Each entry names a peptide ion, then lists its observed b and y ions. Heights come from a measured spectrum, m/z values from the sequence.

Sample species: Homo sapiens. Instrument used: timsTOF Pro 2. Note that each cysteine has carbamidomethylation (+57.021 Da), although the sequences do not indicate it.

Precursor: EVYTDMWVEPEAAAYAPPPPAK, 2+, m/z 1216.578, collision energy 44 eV
412.255 57 y4
493.229 89 b4
606.361 45 y6
608.256 70 b5
739.297 50 b6
911.499 33 y9
925.376 42 b7
982.536 64 y10
1024.444 62 b8
1153.487 83 b9
1279.668 67 y13
1379.582 17 b11
1408.711 100 y14
1693.858 71 y16

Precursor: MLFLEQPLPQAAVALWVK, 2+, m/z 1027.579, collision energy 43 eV
392.200 20 b3
505.284 52 b4
545.345 42 y4
616.382 100 y5
634.327 77 b5
762.385 100 b6
786.487 53 y7
859.438 39 b7
1082.636 48 y10
1195.720 9 y11
1292.772 42 y12
1420.831 25 y13

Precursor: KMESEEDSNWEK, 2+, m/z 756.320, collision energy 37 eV
276.155 100 y2
663.310 62 y5
778.337 60 y6
849.329 41 b7
907.379 56 y7
1036.422 45 y8
1050.404 28 b9
1123.454 33 y9
1236.484 28 b10
1252.496 54 y10
1365.526 83 b11
1383.537 74 y11

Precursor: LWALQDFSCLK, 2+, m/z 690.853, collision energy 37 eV
300.171 44 b2
371.208 100 b3
420.228 52 y3
484.292 40 b4
507.260 26 y4
654.328 34 y5
769.355 55 y6
897.413 38 y7
1010.498 49 y8
1081.535 92 y9
1267.614 27 y10

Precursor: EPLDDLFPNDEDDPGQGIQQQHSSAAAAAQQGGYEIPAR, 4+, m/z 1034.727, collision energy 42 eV
343.209 75 y3
585.336 49 y5
595.302 45 y11++
683.325 85 b6
805.420 41 y7
830.393 9 b7
862.442 42 y8
990.500 50 y9
1118.559 26 y10
1170.078 100 y23++
1288.562 18 b23++
1438.634 11 b27++
1474.152 60 b28++
1515.612 9 b13

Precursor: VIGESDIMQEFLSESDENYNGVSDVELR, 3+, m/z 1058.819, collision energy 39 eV
288.203 69 y2
417.246 33 y3
601.283 62 b6
631.341 78 y5
718.373 36 y6
817.441 100 y7
845.407 31 b8
874.463 77 y8
906.898 60 y16++
973.466 79 b9
988.506 23 y9
1036.974 70 y18++
1102.509 34 b10
1151.569 37 y10
1249.577 9 b11

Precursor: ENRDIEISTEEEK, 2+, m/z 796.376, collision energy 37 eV
515.221 87 b4
628.305 100 b5
722.320 84 y6
870.432 92 b7
957.464 70 b8
1187.554 43 b10
1348.659 16 y11

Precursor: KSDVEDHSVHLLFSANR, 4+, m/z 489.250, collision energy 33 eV
289.162 34 y2
360.199 68 y3
406.183 100 b7++
447.231 63 y4
449.699 68 b8++
499.233 59 b9++
528.801 68 y9++
559.272 38 b5
594.299 46 y5
707.383 42 y6
812.416 24 y14++
820.468 31 y7
898.390 42 b8
913.445 38 y16++
957.526 55 y8
997.458 49 b9
1056.595 34 y9
1143.627 29 y10

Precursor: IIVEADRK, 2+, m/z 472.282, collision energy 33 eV
489.278 76 y4
618.321 52 y5
641.350 61 b6
717.389 74 y6
830.473 100 y7

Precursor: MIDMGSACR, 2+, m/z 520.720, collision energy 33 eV
335.150 82 y2
360.159 100 b3
550.240 71 y5
681.281 65 y6
796.308 11 y7
909.392 28 y8